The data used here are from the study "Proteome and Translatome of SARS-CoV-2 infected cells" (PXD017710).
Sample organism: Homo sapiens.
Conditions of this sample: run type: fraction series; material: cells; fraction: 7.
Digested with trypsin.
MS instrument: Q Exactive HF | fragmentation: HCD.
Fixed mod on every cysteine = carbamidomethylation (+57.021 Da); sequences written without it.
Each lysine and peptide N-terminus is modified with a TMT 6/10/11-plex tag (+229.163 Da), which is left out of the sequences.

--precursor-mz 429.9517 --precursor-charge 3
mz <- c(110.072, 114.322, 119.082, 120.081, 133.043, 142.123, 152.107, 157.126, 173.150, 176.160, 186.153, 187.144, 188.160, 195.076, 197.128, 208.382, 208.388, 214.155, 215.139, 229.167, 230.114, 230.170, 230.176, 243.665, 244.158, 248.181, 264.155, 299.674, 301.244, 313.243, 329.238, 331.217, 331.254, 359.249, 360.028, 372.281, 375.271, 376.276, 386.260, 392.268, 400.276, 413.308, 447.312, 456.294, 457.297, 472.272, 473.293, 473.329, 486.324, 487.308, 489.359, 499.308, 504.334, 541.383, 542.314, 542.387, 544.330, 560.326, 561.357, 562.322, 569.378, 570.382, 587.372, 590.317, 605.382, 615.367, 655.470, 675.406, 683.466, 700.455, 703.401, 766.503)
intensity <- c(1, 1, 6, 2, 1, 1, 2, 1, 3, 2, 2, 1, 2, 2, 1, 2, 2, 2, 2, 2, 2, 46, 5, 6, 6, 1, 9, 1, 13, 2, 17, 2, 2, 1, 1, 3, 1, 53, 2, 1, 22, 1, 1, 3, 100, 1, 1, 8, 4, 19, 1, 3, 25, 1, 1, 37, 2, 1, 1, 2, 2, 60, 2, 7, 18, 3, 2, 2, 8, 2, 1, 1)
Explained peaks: y(1) at 376.28, y(2) at 504.33, y(3) at 605.38, b(1) at 329.24, b(2) at 400.28, b(3) at 457.30, b(4) at 570.38, b(5) at 683.47, y(1)-NH3 at 359.25, y(2)-H2O at 486.32, y(2)-NH3 at 487.31, y(2)-NH3++ at 244.16, y(3)-H2O at 587.37, y(4)-H2O at 700.46, b(6)-H2O at 766.50, a(1) at 301.24, a(2) at 372.28, a(4) at 542.39, a(5) at 655.47, internal-LT-CO at 187.14, internal-LT-H2O at 197.13, internal-LT at 215.14, internal-TQ at 230.11, whole tag at 230.17
Likeliest peptide: VAGLLTQK - very strong, 99%
PTMs: only the fixed ones
Molecular formula: C53[13C]8H108N12[15N]2O15
Intensity explained: 80%
Bond coverage: 7 of 7
Protein's organism: Homo sapiens
Precursor neutral mass: 1286.833 Da
Order taken from the database: none